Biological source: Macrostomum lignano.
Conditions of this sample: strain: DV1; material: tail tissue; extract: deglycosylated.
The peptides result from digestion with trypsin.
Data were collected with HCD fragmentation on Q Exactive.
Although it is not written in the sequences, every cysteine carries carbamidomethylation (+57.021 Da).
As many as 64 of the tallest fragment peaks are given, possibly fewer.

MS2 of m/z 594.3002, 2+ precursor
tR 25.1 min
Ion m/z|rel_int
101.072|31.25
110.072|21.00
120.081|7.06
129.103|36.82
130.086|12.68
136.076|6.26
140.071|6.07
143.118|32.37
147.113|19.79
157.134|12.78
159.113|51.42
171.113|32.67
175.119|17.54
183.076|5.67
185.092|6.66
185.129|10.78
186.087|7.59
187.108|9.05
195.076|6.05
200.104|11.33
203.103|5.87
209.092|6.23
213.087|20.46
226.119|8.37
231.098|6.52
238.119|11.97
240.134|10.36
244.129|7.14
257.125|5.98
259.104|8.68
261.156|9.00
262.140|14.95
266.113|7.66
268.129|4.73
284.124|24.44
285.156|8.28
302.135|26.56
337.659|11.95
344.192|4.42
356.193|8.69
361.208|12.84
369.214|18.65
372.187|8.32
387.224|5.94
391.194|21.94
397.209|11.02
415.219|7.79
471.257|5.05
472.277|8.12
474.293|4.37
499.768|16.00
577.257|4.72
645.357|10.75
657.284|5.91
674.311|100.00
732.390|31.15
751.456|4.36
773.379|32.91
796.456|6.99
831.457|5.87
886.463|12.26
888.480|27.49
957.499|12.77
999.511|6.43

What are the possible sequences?
ETAIVPADSER (99%)

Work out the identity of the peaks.
175.119 y1; 391.194 y3; 577.257 y5; 674.311 y6; 337.659 y6(2+); 773.379 y7; 886.463 y8; 957.499 y9; 231.098 b2; 302.135 b3; 415.219 b4; 657.284 y6-NH3; 213.087 b2-H2O; 284.124 b3-H2O; 397.209 b4-H2O; 203.103 a2; 387.224 a4

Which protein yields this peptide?
Sulfatase N-terminal domain-containing protein (BOX15_Mlig030424g1, A0A267H5J5), residues 520 to 530; number of other genes with the same peptide: 4.

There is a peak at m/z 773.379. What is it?
The signal at m/z 773.379 corresponds to y7, namely the last 7 residues (VPADSER), charge 1+.

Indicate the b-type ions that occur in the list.
b2, b3 and b4.